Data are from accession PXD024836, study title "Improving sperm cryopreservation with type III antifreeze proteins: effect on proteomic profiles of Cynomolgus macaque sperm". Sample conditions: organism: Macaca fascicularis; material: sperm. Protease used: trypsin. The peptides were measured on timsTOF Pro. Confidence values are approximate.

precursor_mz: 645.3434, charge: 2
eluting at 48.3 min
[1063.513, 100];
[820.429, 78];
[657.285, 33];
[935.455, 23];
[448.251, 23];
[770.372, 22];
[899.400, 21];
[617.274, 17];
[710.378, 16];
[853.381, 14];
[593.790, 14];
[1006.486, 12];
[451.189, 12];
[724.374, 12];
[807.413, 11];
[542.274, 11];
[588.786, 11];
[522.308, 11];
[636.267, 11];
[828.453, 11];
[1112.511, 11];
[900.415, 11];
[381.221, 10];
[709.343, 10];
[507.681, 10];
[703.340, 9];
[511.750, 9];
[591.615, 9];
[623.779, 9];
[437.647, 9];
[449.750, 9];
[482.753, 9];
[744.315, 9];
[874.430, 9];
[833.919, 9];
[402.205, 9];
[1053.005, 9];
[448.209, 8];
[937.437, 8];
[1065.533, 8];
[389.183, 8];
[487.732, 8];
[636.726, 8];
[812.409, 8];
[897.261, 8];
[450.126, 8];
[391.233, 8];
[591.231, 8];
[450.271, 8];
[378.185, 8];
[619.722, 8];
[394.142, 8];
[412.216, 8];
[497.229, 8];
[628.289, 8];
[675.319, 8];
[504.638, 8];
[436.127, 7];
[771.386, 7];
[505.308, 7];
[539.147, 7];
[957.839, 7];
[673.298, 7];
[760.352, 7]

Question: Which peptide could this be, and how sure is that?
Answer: ILGADPQFGLMK
Conf.: 99%
Close rivals: n/a

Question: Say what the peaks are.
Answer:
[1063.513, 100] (y10);
[820.429, 78] (y7);
[657.285, 33] (n/a);
[935.455, 23] (y8);
[448.251, 23] (y4);
[770.372, 22] (n/a);
[899.400, 21] (n/a);
[617.274, 17] (n/a);
[710.378, 16] (n/a);
[853.381, 14] (n/a);
[593.790, 14] (n/a);
[1006.486, 12] (y9);
[451.189, 12] (n/a);
[724.374, 12] (n/a);
[807.413, 11] (n/a);
[542.274, 11] (n/a);
[588.786, 11] (n/a);
[522.308, 11] (n/a);
[636.267, 11] (n/a);
[828.453, 11] (n/a);
[1112.511, 11] (n/a);
[900.415, 11] (n/a);
[381.221, 10] (n/a);
[709.343, 10] (n/a);
[507.681, 10] (n/a);
[703.340, 9] (n/a);
[511.750, 9] (n/a);
[591.615, 9] (n/a);
[623.779, 9] (n/a);
[437.647, 9] (n/a);
[449.750, 9] (n/a);
[482.753, 9] (n/a);
[744.315, 9] (n/a);
[874.430, 9] (n/a);
[833.919, 9] (n/a);
[402.205, 9] (y7-NH3++);
[1053.005, 9] (n/a);
[448.209, 8] (n/a);
[937.437, 8] (n/a);
[1065.533, 8] (n/a);
[389.183, 8] (n/a);
[487.732, 8] (n/a);
[636.726, 8] (n/a);
[812.409, 8] (n/a);
[897.261, 8] (n/a);
[450.126, 8] (n/a);
[391.233, 8] (y3);
[591.231, 8] (n/a);
[450.271, 8] (n/a);
[378.185, 8] (n/a);
[619.722, 8] (n/a);
[394.142, 8] (n/a);
[412.216, 8] (n/a);
[497.229, 8] (n/a);
[628.289, 8] (n/a);
[675.319, 8] (n/a);
[504.638, 8] (n/a);
[436.127, 7] (n/a);
[771.386, 7] (n/a);
[505.308, 7] (n/a);
[539.147, 7] (n/a);
[957.839, 7] (n/a);
[673.298, 7] (n/a);
[760.352, 7] (n/a)

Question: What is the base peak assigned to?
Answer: The m/z 1063.513 peak is y10, meaning the last 10 residues (GADPQFGLMK), charge 1+.

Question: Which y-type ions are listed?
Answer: y3, y4, y7, y8, y9 and y10.